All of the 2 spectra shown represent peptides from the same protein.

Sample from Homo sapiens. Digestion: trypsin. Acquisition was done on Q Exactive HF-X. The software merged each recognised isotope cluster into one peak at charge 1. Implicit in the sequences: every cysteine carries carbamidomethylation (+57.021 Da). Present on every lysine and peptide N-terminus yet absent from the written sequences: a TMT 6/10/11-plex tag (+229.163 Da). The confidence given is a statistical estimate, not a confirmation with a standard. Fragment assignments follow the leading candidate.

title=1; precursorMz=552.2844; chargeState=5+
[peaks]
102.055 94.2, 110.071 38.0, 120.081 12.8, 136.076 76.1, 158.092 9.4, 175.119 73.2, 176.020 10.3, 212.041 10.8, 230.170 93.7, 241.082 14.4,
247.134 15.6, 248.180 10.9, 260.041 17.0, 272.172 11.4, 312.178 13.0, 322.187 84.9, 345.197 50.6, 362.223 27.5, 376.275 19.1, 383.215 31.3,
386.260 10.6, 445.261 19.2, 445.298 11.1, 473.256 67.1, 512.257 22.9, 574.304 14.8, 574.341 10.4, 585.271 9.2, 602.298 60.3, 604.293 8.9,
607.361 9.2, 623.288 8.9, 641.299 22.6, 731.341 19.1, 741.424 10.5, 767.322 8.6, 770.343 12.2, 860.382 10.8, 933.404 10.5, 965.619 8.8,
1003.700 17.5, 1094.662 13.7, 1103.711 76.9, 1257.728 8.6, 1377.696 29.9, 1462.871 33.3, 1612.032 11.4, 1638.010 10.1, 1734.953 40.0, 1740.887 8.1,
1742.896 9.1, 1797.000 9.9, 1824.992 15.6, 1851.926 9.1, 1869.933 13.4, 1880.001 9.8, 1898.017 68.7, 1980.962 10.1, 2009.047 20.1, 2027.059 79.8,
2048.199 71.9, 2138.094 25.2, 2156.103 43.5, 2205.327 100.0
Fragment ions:
102.055 → immonium E
110.071 → immonium H
136.076 → immonium Y
158.092 → y1-NH3
175.119 → y1
230.170 → whole tag
312.178 → y2
345.197 → b1
383.215 → y3
445.261 → a2
445.298 → int(KS)
473.256 → b2
512.257 → y4
574.304 → a3
585.271 → b3-NH3
602.298 → b3
623.288 → y5-H2O
641.299 → y5
731.341 → b4
770.343 → y6
860.382 → b5
933.404 → y7
965.619 → int(YKSK)
1377.696 → y9
1734.953 → y10
1797.000 → a9
1824.992 → b9
1880.001 → y11-H2O
1898.017 → y11
2009.047 → y12-H2O
2027.059 → y12
2138.094 → y13-H2O
2156.103 → y13
ID: DQEEEYKSKYEEEAHR
Probability: 0.99
Alternatives: none

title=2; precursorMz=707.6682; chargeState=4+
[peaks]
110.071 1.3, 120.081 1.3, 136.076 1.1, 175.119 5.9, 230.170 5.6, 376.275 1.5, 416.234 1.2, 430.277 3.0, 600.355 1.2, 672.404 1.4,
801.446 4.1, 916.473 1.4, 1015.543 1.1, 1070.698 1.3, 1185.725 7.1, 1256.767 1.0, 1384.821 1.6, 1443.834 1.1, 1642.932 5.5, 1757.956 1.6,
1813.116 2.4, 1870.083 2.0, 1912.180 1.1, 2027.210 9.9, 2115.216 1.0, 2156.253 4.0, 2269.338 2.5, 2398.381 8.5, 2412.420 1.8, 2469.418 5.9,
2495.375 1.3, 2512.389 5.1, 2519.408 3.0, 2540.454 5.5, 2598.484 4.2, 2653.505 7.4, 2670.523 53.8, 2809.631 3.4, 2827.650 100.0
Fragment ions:
175.119 → y1
230.170 → whole tag
416.234 → b2
430.277 → y4
600.355 → b4
672.404 → y6
801.446 → y7
916.473 → y8
1015.543 → y9
1070.698 → b6
1185.725 → b7
1256.767 → b8
1384.821 → b9
1443.834 → y11
1642.932 → y13
1757.956 → y14
1813.116 → b11
1912.180 → b12
2027.210 → b13
2115.216 → y15
2156.253 → b14
2269.338 → b15
2398.381 → b16
2412.420 → y18
2469.418 → b17
2540.454 → b18
2827.650 → precursor
ID: GELALKDAQAKVDELEAALR
Probability: 0.99
Alternatives: none

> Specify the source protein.
Keratin, type II cytoskeletal 78 (KRT78, Q8N1N4).

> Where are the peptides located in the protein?
DQEEEYKSKYEEEAHR (192-207), GELALKDAQAKVDELEAALR (364-383).

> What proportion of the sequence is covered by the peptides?
covered=36; length=520 residues; coverage=7%